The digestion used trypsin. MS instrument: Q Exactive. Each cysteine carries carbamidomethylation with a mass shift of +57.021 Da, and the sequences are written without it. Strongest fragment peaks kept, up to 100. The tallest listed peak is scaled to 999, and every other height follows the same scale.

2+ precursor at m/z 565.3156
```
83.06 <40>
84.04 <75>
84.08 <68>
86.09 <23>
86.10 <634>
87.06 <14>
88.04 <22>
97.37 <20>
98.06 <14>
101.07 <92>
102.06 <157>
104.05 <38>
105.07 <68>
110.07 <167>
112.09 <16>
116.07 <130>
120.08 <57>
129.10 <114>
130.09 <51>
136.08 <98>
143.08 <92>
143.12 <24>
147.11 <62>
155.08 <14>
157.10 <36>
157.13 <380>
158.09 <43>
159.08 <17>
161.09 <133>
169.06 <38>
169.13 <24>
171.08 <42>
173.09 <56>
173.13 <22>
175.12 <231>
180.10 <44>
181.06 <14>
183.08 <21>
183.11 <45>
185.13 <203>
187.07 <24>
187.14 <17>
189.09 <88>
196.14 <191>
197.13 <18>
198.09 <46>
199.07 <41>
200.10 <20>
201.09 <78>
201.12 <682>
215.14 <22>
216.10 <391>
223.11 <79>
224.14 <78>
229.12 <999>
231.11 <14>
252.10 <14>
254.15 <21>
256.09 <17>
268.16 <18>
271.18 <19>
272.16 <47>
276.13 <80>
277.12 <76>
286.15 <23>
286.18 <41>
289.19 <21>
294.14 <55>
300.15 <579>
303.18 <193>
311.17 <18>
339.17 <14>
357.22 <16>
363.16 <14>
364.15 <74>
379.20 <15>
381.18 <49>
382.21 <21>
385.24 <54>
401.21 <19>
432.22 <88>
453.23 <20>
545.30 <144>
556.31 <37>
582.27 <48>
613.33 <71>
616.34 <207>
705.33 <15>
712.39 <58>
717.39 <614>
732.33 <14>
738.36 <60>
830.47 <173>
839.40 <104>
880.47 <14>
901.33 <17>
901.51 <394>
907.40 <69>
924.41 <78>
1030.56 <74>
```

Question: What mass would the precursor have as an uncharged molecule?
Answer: (m/z − 1.00728) × 2 = 1128.617 Da.

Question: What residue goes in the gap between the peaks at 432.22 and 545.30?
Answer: A difference of 113.08 is observed; it matches leucine or isoleucine (L/I), residue mass 113.08.

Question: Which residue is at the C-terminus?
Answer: R, that is, arginine.

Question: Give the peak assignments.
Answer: b(2)+ at 229.12; a(2)+ at 201.12; imm. L/I at 86.10; y(6)+ at 717.39; b(3)+ at 300.15; y(8)+ at 901.51; int. AI-CO at 157.13; y(1)+ at 175.12; y(5)+ at 616.34; int. AI at 185.13; y(2)+ at 303.18; y(7)+ at 830.47; imm. E at 102.06; y(4)+ at 545.30; imm. Q at 101.07; y(3)+ at 432.22; int. EA at 201.09; imm. E-H2O at 84.04; int. TA at 173.09; a(3)+ at 272.16; y(1)-NH3+ at 158.09; int. AIT at 286.18; p-H2O++ at 556.31; int. IT at 215.14; int. EA-H2O at 183.08; int. AIT-H2O at 268.16; int. IT-H2O at 197.13; int. IT-CO at 187.14; imm. R-NH3 at 112.09; int. AITA at 357.22; int. TA-H2O at 155.08

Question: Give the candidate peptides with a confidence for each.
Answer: VEAITAIEQR - confident, 99%